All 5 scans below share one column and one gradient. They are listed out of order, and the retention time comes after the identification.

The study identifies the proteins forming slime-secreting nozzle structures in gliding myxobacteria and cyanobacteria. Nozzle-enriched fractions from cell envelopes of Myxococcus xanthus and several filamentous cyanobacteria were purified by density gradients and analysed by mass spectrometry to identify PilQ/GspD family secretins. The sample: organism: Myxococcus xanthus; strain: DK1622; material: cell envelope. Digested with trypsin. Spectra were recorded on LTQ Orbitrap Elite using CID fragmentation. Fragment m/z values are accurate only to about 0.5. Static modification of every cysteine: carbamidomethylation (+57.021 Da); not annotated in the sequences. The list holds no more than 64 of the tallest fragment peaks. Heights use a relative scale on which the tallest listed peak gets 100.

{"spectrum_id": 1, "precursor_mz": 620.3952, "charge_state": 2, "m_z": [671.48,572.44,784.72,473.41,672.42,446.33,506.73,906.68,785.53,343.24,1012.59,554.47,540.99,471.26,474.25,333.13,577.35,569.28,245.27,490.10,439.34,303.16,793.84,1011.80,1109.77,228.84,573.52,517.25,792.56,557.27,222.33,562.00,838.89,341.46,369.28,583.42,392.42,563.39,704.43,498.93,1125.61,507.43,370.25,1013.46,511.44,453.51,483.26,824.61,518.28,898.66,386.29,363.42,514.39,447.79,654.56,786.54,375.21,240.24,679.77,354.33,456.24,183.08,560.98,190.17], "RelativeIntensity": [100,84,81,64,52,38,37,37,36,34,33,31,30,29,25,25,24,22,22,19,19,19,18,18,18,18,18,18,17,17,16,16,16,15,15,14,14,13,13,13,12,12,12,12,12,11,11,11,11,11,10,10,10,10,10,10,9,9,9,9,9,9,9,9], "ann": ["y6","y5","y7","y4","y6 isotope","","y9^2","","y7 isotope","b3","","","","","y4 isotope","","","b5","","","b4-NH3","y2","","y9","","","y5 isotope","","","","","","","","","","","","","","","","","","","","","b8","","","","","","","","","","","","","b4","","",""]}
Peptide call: VENLLVVGIKR [confident, 99%]
RT (min): 31.3

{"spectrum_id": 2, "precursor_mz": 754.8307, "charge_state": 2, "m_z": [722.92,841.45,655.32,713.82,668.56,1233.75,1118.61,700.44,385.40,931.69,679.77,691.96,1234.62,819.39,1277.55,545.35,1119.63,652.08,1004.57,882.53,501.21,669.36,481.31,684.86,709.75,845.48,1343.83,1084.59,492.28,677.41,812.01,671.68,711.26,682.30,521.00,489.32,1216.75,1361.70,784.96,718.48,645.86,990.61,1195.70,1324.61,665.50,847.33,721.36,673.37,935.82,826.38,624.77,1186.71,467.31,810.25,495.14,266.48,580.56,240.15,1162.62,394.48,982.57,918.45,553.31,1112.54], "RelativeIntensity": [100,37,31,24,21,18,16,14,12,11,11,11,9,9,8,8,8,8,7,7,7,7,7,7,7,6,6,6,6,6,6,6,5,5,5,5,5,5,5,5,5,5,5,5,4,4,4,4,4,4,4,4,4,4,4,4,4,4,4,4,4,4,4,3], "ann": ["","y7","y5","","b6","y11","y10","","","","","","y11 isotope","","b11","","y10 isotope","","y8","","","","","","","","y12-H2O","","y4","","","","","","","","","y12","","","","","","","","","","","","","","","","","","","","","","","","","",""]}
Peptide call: M(ox)KDGGYSVYMEGR [confident, 99%]
RT (min): 25.6

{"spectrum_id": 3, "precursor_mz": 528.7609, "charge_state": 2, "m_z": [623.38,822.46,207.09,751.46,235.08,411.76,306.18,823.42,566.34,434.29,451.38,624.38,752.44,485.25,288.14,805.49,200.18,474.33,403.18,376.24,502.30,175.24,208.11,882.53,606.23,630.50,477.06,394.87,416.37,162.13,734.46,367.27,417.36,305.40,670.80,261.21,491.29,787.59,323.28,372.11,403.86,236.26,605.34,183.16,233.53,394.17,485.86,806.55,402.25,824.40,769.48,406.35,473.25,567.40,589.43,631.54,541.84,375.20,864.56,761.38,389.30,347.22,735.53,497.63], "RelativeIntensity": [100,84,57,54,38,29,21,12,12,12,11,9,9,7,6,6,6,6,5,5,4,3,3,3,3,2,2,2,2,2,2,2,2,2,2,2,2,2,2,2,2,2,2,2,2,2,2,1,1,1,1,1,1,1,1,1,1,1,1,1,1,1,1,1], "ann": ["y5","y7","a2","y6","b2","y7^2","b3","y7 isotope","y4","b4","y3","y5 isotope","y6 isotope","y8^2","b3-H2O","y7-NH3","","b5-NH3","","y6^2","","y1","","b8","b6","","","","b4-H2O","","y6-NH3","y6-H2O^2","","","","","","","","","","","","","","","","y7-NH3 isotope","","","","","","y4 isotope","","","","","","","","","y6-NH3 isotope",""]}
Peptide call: SFAQGDYLR [confident, 99%]
RT (min): 29.2

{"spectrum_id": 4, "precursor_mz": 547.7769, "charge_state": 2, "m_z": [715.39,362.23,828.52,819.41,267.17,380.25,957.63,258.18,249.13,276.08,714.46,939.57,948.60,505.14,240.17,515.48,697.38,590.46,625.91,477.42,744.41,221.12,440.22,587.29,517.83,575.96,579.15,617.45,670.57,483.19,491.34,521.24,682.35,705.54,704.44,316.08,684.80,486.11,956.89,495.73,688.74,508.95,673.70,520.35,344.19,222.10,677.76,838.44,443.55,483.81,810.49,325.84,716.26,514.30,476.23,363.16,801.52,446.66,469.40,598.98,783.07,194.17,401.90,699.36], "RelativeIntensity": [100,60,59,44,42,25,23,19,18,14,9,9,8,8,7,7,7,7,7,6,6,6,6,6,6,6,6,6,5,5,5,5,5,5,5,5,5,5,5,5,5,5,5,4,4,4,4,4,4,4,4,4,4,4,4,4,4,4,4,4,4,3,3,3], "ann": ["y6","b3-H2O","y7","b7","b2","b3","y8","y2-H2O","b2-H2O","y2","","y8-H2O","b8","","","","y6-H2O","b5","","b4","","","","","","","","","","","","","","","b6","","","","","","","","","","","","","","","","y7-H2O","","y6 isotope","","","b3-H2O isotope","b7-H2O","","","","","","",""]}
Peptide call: HEIPLNDEK [confident, 99%]
RT (min): 21.5

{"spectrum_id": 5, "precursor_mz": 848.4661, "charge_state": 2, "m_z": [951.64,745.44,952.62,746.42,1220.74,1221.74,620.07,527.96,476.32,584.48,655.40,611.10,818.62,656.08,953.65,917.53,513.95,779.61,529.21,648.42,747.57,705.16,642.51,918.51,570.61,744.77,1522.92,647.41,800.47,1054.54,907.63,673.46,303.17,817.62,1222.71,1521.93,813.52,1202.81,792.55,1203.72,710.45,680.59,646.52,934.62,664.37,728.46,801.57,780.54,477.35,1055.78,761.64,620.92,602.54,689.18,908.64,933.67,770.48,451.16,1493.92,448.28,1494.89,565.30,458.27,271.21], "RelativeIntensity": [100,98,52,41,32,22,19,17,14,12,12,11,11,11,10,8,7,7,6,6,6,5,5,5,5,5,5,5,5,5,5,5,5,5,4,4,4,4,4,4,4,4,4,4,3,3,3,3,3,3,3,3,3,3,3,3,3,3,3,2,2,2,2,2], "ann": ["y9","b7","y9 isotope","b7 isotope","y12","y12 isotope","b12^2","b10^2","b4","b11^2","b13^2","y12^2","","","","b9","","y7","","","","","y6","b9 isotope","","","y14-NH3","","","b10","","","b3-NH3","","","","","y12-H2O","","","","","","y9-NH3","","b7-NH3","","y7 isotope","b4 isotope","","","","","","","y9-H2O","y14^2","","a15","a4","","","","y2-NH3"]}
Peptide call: GVYRPGDTAHIAAVLR [confident, 99%]
RT (min): 28.3